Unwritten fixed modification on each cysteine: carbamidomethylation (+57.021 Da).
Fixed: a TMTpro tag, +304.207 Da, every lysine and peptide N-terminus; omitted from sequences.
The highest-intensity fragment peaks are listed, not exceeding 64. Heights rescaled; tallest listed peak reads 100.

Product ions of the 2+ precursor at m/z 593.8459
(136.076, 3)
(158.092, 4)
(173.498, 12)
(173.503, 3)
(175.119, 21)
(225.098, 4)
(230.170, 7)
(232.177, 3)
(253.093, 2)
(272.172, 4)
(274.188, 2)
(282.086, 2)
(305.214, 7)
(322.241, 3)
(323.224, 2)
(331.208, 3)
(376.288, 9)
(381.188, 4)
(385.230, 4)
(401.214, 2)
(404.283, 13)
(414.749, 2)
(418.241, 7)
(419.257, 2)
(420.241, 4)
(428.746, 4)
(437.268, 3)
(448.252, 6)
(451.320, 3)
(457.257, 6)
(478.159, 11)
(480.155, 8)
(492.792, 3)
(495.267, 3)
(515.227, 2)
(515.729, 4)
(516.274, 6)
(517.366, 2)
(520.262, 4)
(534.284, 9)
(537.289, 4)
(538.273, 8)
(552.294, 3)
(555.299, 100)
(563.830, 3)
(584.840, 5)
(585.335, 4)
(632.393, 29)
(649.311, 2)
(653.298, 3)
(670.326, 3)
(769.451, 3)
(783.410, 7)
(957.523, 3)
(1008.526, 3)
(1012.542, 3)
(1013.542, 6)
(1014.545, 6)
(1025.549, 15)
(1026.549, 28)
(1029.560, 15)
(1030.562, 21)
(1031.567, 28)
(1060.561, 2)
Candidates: {"VIDHSGVR": "very high"}
Mods: only the fixed ones | Theoretical neutral mass: 1185.6791 Da | Precursor mass error: -1.5 ppm | Bonds covered: 7 of 7 | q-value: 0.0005
Peaks accounted for:
(136.076, 3) "none"
(158.092, 4) "y1-NH3"
(173.498, 12) "none"
(173.503, 3) "none"
(175.119, 21) "y1"
(225.098, 4) "internal HS"
(230.170, 7) "none"
(232.177, 3) "none"
(253.093, 2) "internal DH"
(272.172, 4) "none"
(274.188, 2) "y2"
(282.086, 2) "none"
(305.214, 7) "whole tag"
(322.241, 3) "none"
(323.224, 2) "none"
(331.208, 3) "y3"
(376.288, 9) "a1"
(381.188, 4) "internal HSGV"
(385.230, 4) "b4++"
(401.214, 2) "y4-NH3"
(404.283, 13) "b1"
(414.749, 2) "none"
(418.241, 7) "y4"
(419.257, 2) "none"
(420.241, 4) "none"
(428.746, 4) "b5++"
(437.268, 3) "none"
(448.252, 6) "b6-H2O++"
(451.320, 3) "none"
(457.257, 6) "b6++"
(478.159, 11) "none"
(480.155, 8) "none"
(492.792, 3) "none"
(495.267, 3) "none"
(515.227, 2) "none"
(515.729, 4) "none"
(516.274, 6) "none"
(517.366, 2) "b2"
(520.262, 4) "none"
(534.284, 9) "none"
(537.289, 4) "y5-H2O"
(538.273, 8) "y5-NH3"
(552.294, 3) "none"
(555.299, 100) "y5"
(563.830, 3) "none"
(584.840, 5) "parent-H2O++"
(585.335, 4) "parent-NH3++"
(632.393, 29) "b3"
(649.311, 2) "none"
(653.298, 3) "y6-NH3"
(670.326, 3) "y6"
(769.451, 3) "b4"
(783.410, 7) "y7"
(957.523, 3) "none"
(1008.526, 3) "none"
(1012.542, 3) "none"
(1013.542, 6) "none"
(1014.545, 6) "none"
(1025.549, 15) "none"
(1026.549, 28) "none"
(1029.560, 15) "none"
(1030.562, 21) "none"
(1031.567, 28) "none"
(1060.561, 2) "none"

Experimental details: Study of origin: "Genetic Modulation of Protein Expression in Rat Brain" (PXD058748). Biological source: Rattus norvegicus. Experimental condition: material: whole brain. Digestion was done with trypsin. The measurements used Orbitrap Fusion as the mass spectrometer and HCD for fragmentation.